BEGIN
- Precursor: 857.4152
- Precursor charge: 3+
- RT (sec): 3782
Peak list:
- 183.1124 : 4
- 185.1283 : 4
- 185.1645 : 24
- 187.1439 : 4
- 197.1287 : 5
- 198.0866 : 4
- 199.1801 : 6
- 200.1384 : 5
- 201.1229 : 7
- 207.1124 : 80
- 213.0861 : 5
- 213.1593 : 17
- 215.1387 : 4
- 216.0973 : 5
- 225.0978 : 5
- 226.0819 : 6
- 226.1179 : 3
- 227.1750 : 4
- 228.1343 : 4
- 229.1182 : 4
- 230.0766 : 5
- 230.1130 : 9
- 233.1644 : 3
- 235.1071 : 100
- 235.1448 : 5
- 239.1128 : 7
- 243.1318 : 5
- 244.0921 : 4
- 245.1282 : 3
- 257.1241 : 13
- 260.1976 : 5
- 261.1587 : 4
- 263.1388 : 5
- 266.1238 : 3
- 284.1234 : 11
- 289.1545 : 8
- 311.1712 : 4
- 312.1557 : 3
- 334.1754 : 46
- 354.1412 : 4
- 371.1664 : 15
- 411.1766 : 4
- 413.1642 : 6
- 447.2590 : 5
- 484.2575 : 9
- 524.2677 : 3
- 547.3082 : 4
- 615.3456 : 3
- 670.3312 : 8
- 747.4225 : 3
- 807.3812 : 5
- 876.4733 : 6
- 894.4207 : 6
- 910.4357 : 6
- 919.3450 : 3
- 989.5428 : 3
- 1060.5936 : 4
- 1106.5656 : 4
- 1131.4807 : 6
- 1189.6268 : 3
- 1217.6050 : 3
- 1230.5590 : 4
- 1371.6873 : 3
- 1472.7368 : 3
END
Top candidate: AYVIVNDSC[+57.0215]YHQLVTHWLNTH
Confidence: high, 90%
Modified residues: carbamidomethylation on C9
Elemental formula: C116H168N32O33S
Backbone bonds with an ion: 7 of 20
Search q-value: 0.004
Precursor neutral mass: 2569.224 Da
Termini: one end was not made by the enzyme
Order not shown by the fragments: A1-Y2, V5-T15, W17-L18, T20-H21
Explained peaks: 183.1124: VT-H2O internal | 185.1645: VI-CO internal | 198.0866: NT-H2O internal | 200.1384: LN-CO internal | 201.1229: VT internal | 207.1124: a2 | 213.1593: VI internal | 216.0973: NT internal | 228.1343: LN internal | 230.0766: ND internal | 235.1071: b2 | 235.1448: YV-CO internal | 239.1128: y2-H2O | 257.1241: y2 | 263.1388: YV internal | 266.1238: HQ internal | 334.1754: b3 | 354.1412: y3-NH3 | 371.1664: y3 | 447.2590: b4 | 670.3312: y5 | 807.3812: y6

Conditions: Proteins were subjected to digestion with trypsin. The experiment used HCD for fragmentation.